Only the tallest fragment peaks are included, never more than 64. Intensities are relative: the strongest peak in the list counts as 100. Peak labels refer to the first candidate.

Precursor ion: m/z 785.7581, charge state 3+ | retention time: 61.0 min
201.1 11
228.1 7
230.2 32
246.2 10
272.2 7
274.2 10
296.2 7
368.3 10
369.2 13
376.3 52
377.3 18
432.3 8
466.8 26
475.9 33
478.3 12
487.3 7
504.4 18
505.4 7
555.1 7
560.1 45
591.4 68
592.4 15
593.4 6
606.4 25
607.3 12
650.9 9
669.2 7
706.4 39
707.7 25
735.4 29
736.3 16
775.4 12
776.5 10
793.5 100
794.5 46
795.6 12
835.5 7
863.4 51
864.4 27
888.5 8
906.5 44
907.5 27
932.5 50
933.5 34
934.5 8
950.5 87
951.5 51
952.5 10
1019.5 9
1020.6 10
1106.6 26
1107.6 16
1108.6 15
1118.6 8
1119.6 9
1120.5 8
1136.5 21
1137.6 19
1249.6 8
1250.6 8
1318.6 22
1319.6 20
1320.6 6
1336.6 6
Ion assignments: y3^2+ = 296.2, b4^2+ = 368.3, y1 = 376.3, b5^2+ = 432.3, b6^2+ = 475.9, b2 = 478.3, y2-17 = 487.3, y2 = 504.4, y2 isotope = 505.4, y3 = 591.4, y3 isotope = 592.4, b3 = 606.4, b3 isotope = 607.3, b9^2+ = 669.2, y4 = 706.4, b4 = 735.4, b4 isotope = 736.3, y5-18 = 775.4, y5 = 793.5, y5 isotope = 794.5, a5 = 835.5, b5 = 863.4, b5 isotope = 864.4, y6-18 = 888.5, y6 = 906.5, y6 isotope = 907.5, b6-18 = 932.5, b6-18 isotope = 933.5, b6 = 950.5, b6 isotope = 951.5, y7 = 1019.5, y8 = 1106.6, y8 isotope = 1107.6, b7-18 = 1118.6, b7-17 = 1119.6, b7-17 isotope = 1120.5, b7 = 1136.5, b7 isotope = 1137.6, b8 = 1249.6, b8 isotope = 1250.6, b9-18 = 1318.6, b9-18 isotope = 1319.6, b9 = 1336.6
Top hit: [TMT6plex]-FTQEQSWLSLISDSQK[TMT6plex]
Probability correct: 0.99
Competing matches: none found
Modified residues: a TMT 6/10/11-plex tag on the N-terminus and a TMT 6/10/11-plex tag on K16; Chemical formula: C100[13C]8H169N23[15N]2O33; Theoretical neutral mass: 2354.2524 Da; Mass error: +0.0 ppm; Explained intensity: 79%; Bonds covered: 14 of 15; Source protein: Ectonucleoside triphosphate diphosphohydrolase 1 (Entpd1, P55772); Position in protein: 189-204; Species: Mus musculus; Precursor neutral mass: 2354.252 Da; Residues whose order the peaks leave open: F1-T2

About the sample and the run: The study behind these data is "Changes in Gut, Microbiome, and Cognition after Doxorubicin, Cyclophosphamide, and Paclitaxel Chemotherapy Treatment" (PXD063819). Source species: Mus musculus. Enzymatic digestion was performed using trypsin. The instrument was Orbitrap Eclipse. Fragment m/z values are accurate only to about 0.5.